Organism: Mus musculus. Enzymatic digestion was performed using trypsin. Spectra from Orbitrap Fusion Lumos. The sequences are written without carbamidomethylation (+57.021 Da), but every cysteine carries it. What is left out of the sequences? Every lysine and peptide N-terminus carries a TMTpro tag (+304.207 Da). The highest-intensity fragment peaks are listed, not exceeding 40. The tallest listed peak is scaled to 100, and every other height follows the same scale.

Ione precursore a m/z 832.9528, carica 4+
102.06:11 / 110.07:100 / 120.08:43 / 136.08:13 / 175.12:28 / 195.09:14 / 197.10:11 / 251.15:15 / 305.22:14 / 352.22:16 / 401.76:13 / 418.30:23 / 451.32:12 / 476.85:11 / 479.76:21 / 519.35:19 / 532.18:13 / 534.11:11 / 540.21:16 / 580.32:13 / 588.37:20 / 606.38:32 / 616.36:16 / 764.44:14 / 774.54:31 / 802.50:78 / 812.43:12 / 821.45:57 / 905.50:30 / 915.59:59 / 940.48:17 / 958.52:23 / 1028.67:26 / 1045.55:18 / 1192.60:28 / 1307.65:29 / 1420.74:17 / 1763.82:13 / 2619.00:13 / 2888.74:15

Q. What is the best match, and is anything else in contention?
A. ITSPVLIIHGTEDEVIDFSHGLALYER (confidence 99%)

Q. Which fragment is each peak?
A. 110.07 is Imm-H, 802.50 is b5, 915.59 is b6, 821.45 is y7, 120.08 is Imm-F, 606.38 is b3, 905.50 is b14^2+, 1307.65 is y11, 175.12 is y1, 1028.67 is b7, 958.52 is y8, 418.30 is b1, 479.76 is y8^2+, 588.37 is b3-18, 519.35 is b2, 1045.55 is y9, 1420.74 is y12, 251.15 is int. IH, 195.09 is int. HG, 305.22 is whole tag, 764.44 is y6, 136.08 is Imm-Y, 580.32 is y4, 102.06 is Imm-E